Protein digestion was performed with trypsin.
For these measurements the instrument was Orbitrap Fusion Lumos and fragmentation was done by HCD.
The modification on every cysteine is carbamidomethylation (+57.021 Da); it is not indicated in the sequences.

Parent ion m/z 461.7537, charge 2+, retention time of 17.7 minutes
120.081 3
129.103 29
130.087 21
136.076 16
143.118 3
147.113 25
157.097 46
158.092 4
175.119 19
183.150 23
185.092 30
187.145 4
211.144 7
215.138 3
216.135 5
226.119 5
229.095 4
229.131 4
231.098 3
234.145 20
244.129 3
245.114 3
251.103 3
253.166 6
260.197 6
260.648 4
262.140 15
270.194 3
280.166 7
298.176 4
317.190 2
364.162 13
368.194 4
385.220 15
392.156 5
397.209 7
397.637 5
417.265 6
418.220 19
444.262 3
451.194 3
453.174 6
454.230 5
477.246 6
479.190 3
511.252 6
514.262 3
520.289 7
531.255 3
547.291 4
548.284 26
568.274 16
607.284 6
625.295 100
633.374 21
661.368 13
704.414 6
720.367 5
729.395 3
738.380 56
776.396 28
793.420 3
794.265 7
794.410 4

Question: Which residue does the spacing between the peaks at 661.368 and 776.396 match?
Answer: gap=115.028; residue=aspartate (D); residue mass=115.027

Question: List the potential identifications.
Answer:
  LRDYIDK	0.99

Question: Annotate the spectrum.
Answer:
ion	m/z
y1-H2O+	129.10
b6+	776.40
b4+	548.28
y1+	147.11
a5+	633.37
y1-NH3+	130.09
imm. Y	136.08
y2+	262.14
b3+	385.22
b5+	661.37
a4+	520.29
b2-NH3+	253.17
b3-NH3+	368.19
y2-H2O+	244.13
b4-NH3+	531.26
y2-NH3+	245.11
b2+	270.19

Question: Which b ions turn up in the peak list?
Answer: b2, b3, b4, b5 and b6.

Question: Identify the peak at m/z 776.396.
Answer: The identity of the m/z 776.396 peak is b6+: the first 6 residues (LRDYID), charge 1+.